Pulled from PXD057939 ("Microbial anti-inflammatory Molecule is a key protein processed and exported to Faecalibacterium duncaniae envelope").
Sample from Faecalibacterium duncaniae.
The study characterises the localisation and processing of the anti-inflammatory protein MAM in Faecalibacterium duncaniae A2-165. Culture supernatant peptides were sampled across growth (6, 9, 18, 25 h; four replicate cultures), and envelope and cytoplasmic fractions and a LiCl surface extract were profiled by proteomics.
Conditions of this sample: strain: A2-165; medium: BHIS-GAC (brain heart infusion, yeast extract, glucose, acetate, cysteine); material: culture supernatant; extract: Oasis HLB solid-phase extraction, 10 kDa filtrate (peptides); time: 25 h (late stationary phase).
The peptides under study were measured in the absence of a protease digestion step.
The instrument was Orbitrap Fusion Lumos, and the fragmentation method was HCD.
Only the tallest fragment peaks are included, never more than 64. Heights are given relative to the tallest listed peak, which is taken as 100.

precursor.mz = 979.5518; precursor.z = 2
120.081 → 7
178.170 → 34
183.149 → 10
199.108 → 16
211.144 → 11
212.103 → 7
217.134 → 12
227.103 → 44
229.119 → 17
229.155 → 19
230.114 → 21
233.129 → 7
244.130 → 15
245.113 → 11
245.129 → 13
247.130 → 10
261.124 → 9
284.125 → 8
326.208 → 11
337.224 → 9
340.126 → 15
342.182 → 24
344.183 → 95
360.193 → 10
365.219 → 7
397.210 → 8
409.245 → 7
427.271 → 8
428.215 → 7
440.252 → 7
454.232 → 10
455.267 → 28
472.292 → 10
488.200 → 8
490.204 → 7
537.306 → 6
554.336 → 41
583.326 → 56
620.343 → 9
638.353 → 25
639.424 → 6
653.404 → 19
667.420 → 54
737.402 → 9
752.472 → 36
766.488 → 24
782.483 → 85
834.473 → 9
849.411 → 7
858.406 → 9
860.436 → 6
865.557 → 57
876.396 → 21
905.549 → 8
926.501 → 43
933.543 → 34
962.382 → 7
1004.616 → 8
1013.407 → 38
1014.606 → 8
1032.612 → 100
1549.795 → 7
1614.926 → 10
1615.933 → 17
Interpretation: PPLTQTPVVVPPFLQPEV [90%]
PTMs: none | Explained intensity: 42% | Bonds covered: 8 of 17 | Protein match: Beta-casein (CSN2, P02666) | Position in protein: 90-107 | Measured neutral mass: 1957.089 Da
Fragment assignments: 247.130 = y2, 344.183 = y3, 926.501 = y8, 409.245 = b4, 537.306 = b5, 638.353 = b6, 834.473 = b8, 933.543 = b9, 1032.612 = b10, 1614.926 = b15, 229.119 = y2-H2O, 454.232 = y4-H2O, 620.343 = b6-H2O, 1014.606 = b10-H2O, 905.549 = a9, 1004.616 = a10, 342.182 = internal-PPF, 428.215 = internal-TQTP, 440.252 = internal-PLTQ, 455.267 = internal-PPFL, 583.326 = internal-PPFLQ, 120.081 = immonium F, 1615.933 = b15 isotope